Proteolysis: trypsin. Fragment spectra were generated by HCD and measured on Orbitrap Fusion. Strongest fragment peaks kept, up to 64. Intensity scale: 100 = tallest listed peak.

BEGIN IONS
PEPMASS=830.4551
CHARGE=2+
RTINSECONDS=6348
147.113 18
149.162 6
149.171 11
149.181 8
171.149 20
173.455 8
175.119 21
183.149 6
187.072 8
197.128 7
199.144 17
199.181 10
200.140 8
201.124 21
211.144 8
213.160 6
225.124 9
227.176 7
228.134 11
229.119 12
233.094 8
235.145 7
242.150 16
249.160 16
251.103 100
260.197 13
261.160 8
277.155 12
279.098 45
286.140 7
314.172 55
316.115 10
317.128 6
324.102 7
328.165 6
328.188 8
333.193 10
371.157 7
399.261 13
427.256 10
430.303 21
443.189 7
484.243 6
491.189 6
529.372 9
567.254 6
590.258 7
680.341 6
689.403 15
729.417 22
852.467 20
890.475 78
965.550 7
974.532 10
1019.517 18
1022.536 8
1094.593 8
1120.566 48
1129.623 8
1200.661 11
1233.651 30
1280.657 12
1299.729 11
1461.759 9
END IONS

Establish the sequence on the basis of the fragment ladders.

Precursor (2+) at m/z 830.4551: neutral mass 1658.896 Da.

In the y series, reading runs from the C-terminus and begins at water plus a proton (19.018):
y1 175.119: +156.101 = R
y ion 567.254: +392.135 = unidentified residues
y ion 680.341: +113.087 = L/I
y ion 890.475: +210.134 = a gap, perhaps L/I + P
y ion 1019.517: +129.042 = E
y ion 1120.566: +101.049 = T
y ion 1233.651: +113.085 = L/I
y ion 1461.759: +228.108 = a gap, perhaps D + L/I, or E + V, or M + P
Step from the final y ion to the whole peptide (MH+): 198.14 = a mass that would fit V + V

b ions, from the N-terminus, starting at a proton (1.007):
b2 199.144: +198.137 = a mass that would fit V + V
b3 314.172: +115.028 = D
b4 427.256: +113.084 = L/I

That gives (198.137 Da)DLLTE(210.134 Da)L(392.135 Da)R; these steps do not settle the rest. Mass does not tell L from I, so L stands for either.

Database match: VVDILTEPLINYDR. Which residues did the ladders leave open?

198.137: VV, 198.137 by calculation
210.134: PL, 210.137 by calculation
392.135: NYD, 392.133 by calculation
Its calculated mass is 1658.888 Da, and the precursor gives 1658.896.

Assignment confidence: 0.99
Annotation:
| m/z | ion |
|---|---|
| 890.475 | y7 |
| 314.172 | b3 |
| 1120.566 | y9 |
| 1233.651 | y10 |
| 175.119 | y1 |
| 171.149 | a2 |
| 1019.517 | y8 |
| 199.144 | b2 |
| 399.261 | a4 |
| 427.256 | b4 |
| 1461.759 | y12 |
| 328.188 | internal VDI |
| 680.341 | y5 |
| 567.254 | y4 |
Probable co-eluting peptide: DYVGEEIYC(+57.02)VGLLK [z=2] - y1 147.113, y2 260.197, b2 279.098, y4 430.303, y5 529.372, y6 689.403, y7 852.467, y8 965.550, y9 1094.593, y11 1280.657